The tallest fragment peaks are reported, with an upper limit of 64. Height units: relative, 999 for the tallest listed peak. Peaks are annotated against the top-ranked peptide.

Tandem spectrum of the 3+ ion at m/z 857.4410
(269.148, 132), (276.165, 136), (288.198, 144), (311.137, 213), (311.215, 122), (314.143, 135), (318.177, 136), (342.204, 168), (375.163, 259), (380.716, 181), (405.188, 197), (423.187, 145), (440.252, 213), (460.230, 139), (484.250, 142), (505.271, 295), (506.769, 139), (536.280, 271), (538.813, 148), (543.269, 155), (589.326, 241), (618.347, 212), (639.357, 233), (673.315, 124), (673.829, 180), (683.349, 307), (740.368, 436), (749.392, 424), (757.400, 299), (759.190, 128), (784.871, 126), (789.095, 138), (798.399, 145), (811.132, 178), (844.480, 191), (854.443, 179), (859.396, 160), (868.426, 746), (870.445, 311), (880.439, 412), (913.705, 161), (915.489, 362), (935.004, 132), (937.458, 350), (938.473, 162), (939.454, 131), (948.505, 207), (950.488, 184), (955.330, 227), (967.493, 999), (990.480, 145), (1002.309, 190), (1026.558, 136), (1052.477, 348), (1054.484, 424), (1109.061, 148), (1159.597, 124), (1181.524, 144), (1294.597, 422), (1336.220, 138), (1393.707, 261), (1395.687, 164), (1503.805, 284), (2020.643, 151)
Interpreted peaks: 276.17 (y2 +TR), 505.27 (y4 +TQ), 618.35 (y5 +L), 749.39 (y6 +M), 880.44 (y7 +M), 937.46 (y8 +G), 1052.48 (y9 +D), 1294.60 (y11 +EI), 536.28 (b5), 683.35 (b6 +F), 740.37 (b7 +G), 868.43 (b8 +Q), 967.49 (b9 +V), 484.25 (b9²⁺), 589.33 (b11²⁺ +PL), 460.23 (y8-H2O²⁺), 405.19 (b4-H2O), 318.18 (internal LFG)
Peptide: DGHLLFGQVPLVEIDGMMLTQTR
Reliability: 99%
Modified residues: none
Molecular formula: C113H184N30O34S2
Monoisotopic mass: 2569.3033 Da
Error: -0.8 ppm
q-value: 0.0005
From protein: Glutathione S-transferase A4 (Gsta4, P24472)
Position in protein: 47-69
Species: Mus musculus
Order not shown by the fragments: D1-L5, P10-L11, E13-I14, T20-Q21, T22-R23

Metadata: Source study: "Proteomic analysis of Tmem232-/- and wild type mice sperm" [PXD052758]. organism=Mus musculus. Experimental condition: material: sperm from caudal epididymis; time: 8 weeks old; multiplexed genotypes: Tmem232 knockout and wild type. Proteins were cut into peptides with trypsin. The instrument in this experiment was timsTOF Pro. Fragments with a clear isotope pattern were recalculated as singly charged ions.